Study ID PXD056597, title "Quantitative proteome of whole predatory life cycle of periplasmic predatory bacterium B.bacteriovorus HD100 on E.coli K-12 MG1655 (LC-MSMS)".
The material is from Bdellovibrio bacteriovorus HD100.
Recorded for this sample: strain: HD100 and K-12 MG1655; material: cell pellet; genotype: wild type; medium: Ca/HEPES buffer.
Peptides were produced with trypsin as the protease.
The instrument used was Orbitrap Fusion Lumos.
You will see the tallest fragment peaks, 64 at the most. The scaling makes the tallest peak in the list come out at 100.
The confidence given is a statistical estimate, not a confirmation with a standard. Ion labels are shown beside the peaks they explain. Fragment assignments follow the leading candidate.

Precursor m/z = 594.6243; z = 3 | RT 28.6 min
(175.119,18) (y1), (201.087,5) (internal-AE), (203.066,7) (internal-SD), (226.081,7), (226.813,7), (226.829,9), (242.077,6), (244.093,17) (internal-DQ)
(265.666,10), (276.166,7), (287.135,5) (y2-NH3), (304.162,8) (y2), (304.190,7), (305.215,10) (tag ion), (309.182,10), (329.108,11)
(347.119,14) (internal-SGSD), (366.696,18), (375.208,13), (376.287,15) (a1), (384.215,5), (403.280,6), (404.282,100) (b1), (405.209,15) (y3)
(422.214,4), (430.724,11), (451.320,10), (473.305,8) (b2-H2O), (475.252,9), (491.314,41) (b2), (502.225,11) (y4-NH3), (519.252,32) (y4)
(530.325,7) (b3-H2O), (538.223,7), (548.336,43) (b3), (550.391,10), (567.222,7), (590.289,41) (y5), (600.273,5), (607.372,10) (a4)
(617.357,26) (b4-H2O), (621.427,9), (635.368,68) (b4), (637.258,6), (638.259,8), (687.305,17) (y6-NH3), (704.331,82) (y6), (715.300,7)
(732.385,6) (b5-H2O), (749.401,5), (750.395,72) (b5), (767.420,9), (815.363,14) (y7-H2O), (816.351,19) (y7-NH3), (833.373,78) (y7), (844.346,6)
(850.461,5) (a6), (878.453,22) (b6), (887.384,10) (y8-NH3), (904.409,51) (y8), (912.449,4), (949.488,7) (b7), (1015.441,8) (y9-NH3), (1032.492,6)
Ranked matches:
  [TMTpro]-VSGSDQAENANTER (prob. 99%)
Precursor mass error: -0.1 ppm
Matched intensity: 79%
Cleavages seen: 13 of 13
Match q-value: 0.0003
Protein's organism: Bdellovibrio bacteriovorus
Order not fixed by the main ion series: none